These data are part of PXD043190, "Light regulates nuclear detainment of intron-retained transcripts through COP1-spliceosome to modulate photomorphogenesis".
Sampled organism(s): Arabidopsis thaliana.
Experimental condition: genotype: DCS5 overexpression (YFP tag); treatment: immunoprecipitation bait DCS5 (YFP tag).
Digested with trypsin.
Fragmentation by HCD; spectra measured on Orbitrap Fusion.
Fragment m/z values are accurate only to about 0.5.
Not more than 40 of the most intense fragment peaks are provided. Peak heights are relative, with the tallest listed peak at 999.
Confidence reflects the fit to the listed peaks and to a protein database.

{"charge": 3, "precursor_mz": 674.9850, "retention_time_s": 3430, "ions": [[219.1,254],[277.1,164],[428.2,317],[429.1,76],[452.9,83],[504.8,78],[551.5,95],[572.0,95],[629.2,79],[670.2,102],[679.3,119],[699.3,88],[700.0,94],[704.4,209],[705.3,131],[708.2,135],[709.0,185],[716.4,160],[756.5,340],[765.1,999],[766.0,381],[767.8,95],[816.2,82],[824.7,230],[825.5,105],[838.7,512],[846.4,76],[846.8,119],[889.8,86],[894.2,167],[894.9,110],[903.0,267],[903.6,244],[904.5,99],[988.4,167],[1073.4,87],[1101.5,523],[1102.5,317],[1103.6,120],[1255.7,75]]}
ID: LPDSFRPSSNPGTGDFEVT
Reliability: 90%
Not ruled out: none close
Elemental formula: C88H131N23O32
Monoisotopic mass: 2021.9330 Da
Precursor error: +0.1 ppm
Intensity explained: 47%
Backbone bonds with an ion: 7 of 18
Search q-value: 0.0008
Precursor neutral mass: 2021.933 Da
Residues whose order the peaks leave open: L1-R6, P7-N10, P11-G12, G14-D15, V18-T19
Labelled peaks: {"y(2)": 219.1, "b(10)^2+": 551.5, "b(13)^2+": 679.3, "b(6)-NH3 or b(14)-NH3^2+": 699.3, "b(6)": 716.4, "b(15)^2+": 765.1, "b(16)^2+": 838.7, "b(17)-H2O^2+": 894.2, "b(17)^2+": 903.0, "b(10)": 1101.5, "b(10) isotope": 1102.5, "b(12)": 1255.7}